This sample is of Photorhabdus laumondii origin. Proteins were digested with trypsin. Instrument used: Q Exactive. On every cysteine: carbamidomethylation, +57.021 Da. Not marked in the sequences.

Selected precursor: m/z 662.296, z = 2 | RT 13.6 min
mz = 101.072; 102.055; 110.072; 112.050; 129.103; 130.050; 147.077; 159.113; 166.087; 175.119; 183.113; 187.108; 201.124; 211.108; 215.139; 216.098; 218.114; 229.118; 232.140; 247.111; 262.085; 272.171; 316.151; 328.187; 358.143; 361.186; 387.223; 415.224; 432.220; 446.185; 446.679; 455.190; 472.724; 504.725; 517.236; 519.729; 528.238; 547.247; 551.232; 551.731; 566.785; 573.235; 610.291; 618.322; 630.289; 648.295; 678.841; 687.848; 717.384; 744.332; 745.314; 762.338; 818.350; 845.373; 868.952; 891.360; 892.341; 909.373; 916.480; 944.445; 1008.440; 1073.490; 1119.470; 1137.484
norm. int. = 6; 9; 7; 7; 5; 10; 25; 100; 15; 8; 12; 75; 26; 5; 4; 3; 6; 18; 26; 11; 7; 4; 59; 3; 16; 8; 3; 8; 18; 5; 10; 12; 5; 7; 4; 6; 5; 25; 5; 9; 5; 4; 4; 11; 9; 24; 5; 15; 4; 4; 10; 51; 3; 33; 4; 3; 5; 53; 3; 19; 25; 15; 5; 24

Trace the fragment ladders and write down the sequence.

The 2+ precursor ion, m/z 662.296, has neutral mass 1322.577 Da.

y-ion ladder, read starting at the C-terminus, from H2O plus a proton (19.018):
y1 175.119: +156.101 = R
y2 232.140: +57.021 = G
y3 361.186: +129.046 = E
y4 432.220: +71.034 = A
y5 547.247: +115.027 = D
y6 648.295: +101.048 = T
y7 762.338: +114.043 = N
y8 909.373: +147.035 = M(+15.99)
y9 1008.440: +99.067 = V
y10 1137.484: +129.044 = E
Difference between MH+ and the last y ion: 186.10 = a mass that would fit S + V

b series (read from the N-terminus; start 1.007, a proton):
b2 187.108: +186.101 = a mass that would fit S + V
b3 316.151: +129.043 = E

These steps get as far as {186.101}EVM(ox)NTDAEGR, leaving the gaps open.

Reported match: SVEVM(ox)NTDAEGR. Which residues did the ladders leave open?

186.101: SV, 186.100 by calculation
Its calculated mass is 1322.577 Da, and the precursor gives 1322.577.

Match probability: 99%
Peak annotations: {"159.113": "a2", "187.108": "b2", "316.151": "b3", "909.373": "y8", "762.338": "y7", "845.373": "y8-CH4SO", "201.124": "internal VE-CO", "232.140": "y2", "1008.440": "y9", "547.247": "y5", "648.295": "y6", "1137.484": "y10", "944.445": "y9-CH4SO", "229.118": "internal VE", "432.220": "y4", "1073.490": "y10-CH4SO", "455.190": "y8^2", "247.111": "internal VM(ox)", "745.314": "y7-NH3", "446.679": "y8-NH3^2", "102.055": "Imm-E", "630.289": "y6-H2O", "361.186": "y3", "175.119": "y1", "504.725": "y9^2", "262.085": "internal M(ox)N", "1119.470": "y10-H2O", "211.108": "internal VE-H2O", "472.724": "y9-CH4SO^2", "446.185": "y8-H2O^2", "744.332": "y7-H2O", "216.098": "internal NT", "328.187": "internal VEV", "891.360": "y8-H2O"}